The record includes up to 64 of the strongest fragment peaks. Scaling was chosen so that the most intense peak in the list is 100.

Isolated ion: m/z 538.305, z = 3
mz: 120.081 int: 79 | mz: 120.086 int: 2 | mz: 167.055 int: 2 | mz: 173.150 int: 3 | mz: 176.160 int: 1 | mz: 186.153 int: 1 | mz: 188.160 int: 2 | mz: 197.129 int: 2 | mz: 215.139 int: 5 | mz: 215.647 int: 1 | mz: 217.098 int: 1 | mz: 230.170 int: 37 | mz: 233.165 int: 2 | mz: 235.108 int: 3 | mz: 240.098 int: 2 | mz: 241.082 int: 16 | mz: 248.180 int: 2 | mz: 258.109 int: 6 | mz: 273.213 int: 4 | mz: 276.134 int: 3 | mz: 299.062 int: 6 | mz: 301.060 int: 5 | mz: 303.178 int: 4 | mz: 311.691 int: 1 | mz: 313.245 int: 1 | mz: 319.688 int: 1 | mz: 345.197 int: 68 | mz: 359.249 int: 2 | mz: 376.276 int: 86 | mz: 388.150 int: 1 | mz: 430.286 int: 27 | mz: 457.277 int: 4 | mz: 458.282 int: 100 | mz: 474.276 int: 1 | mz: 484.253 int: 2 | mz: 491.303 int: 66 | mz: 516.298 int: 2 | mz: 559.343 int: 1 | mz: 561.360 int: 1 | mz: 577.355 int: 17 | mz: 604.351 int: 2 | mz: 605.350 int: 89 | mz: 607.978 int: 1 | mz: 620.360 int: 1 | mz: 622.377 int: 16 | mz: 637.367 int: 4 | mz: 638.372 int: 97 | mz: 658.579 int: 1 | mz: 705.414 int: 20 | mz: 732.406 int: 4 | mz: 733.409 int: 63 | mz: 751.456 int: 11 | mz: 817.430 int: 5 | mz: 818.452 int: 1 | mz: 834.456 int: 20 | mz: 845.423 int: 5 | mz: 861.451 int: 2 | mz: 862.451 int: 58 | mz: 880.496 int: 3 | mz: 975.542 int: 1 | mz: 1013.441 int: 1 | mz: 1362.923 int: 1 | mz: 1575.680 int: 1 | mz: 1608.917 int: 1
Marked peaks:
| m/z | ion |
|---|---|
| 376.276 | y1 |
| 491.303 | y2 |
| 638.372 | y3 |
| 319.688 | y3²⁺ |
| 751.456 | y4 |
| 880.496 | y5 |
| 345.197 | b1 |
| 458.282 | b2 |
| 605.350 | b3 |
| 733.409 | b4 |
| 862.451 | b5 |
| 975.542 | b6 |
| 359.249 | y1-NH3 |
| 474.276 | y2-NH3 |
| 620.360 | y3-H2O |
| 845.423 | b5-NH3 |
| 430.286 | a2 |
| 577.355 | a3 |
| 705.414 | a4 |
| 834.456 | a5 |
| 240.098 | int(QE-H2O) |
| 258.109 | int(QE) |
| 276.134 | int(FQ) |
| 120.081 | immonium F |
| 230.170 | cleaved tag |
Leading candidate: [TMT6plex]-DIFQEIFDK[TMT6plex]
ID confidence: firm
Mods: a TMT 6/10/11-plex tag on the N-terminus and a TMT 6/10/11-plex tag on K9
Formula: C70[13C]8H119N13[15N]2O21
Monoisotopic mass: 1611.8914 Da
Bond coverage: 8 of 8
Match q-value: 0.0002
Source protein: Isocitrate dehydrogenase [NADP], mitochondrial (IDH2, P48735)
Location: 264-272
Species: Homo sapiens
Neutral mass: 1611.893 Da
Residues whose order the peaks leave open: none

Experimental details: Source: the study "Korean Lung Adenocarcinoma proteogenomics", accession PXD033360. Source species: Homo sapiens. The sample: material: lung tissue; clinical group: never-smoker lung adenocarcinoma without EGFR or ALK alteration; extract: tryptic peptides, high-pH reversed-phase fraction, global proteome; fraction: 4. Cleavage enzyme: trypsin. Mass spectrometer: Q Exactive. Fragmentation method: HCD.